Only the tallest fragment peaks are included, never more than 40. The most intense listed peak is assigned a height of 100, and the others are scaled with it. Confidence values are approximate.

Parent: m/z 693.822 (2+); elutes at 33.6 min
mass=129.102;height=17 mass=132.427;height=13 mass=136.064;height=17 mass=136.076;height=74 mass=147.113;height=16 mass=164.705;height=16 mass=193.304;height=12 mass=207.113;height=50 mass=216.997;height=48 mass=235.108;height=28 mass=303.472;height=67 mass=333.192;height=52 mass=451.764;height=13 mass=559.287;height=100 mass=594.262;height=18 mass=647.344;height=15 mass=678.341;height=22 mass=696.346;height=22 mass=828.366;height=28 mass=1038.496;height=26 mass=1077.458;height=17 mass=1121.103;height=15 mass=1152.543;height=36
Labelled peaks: y1-H2O at 129.102 | imm. Y at 136.076 | y1 at 147.113 | a2 at 207.113 | b2 at 235.108 | y2 at 333.192 | y4 at 559.287 | y5-H2O at 678.341 | y5 at 696.346 | b7 at 828.366 | y8 at 1038.496 | y9 at 1152.543
First choice: YANDNIHPEWK
Reliability: 90%
Modifications: none
Chemical formula: C63H87N17O19
Explained intensity: 65%
Bond coverage: 6 of 10
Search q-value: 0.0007
Source protein: RH23112p (JhI-26, Q8IGH1)
Protein's organism: Drosophila melanogaster

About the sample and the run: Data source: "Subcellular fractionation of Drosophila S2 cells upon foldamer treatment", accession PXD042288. The sample is from Drosophila melanogaster. Sample details: material: cultured cells; medium: Schneider's Drosophila medium; time: 48 h. Digested with trypsin. Tandem mass spectra were obtained on Q Exactive HF by means of HCD fragmentation.